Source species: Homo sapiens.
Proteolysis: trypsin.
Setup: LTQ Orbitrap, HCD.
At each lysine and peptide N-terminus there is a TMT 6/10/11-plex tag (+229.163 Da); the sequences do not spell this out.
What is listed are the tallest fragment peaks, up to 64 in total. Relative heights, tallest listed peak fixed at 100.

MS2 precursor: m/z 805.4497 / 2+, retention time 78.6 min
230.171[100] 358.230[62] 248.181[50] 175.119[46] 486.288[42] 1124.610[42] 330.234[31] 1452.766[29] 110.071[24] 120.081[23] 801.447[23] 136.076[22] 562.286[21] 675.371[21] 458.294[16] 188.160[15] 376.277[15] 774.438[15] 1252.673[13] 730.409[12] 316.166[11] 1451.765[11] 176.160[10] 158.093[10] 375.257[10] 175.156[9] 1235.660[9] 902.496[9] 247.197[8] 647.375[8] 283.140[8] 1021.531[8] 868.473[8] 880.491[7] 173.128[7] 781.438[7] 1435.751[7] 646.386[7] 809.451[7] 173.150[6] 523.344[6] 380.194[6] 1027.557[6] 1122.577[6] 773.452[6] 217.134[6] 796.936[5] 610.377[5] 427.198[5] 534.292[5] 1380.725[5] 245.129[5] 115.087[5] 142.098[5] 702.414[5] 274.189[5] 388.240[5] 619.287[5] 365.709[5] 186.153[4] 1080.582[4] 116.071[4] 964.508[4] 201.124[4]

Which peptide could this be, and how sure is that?
QQPFAYGTLTVR
Assignment confidence: firm, 99%
Close rivals: none

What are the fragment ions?
120.081 Imm-F, 136.076 Imm-Y, 158.093 y1-NH3, 173.128 internal TV-CO, 175.119 y1, 201.124 internal TV, 217.134 internal PF-CO, 230.171 tag ion, 245.129 internal PF, 274.189 y2, 316.166 internal PFA, 330.234 a1, 358.230 b1, 458.294 a2, 486.288 b2, 646.386 y6, 702.414 a4, 730.409 b4, 773.452 a5, 796.936 parent-NH3^2+, 801.447 b5, 809.451 y7, 880.491 y8, 964.508 b6, 1021.531 b7, 1027.557 y9, 1122.577 b8, 1124.610 y10, 1235.660 b9, 1252.673 y11

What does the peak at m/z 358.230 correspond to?
For m/z 358.230, the assignment is b1: the first residue (Q), charge 1+.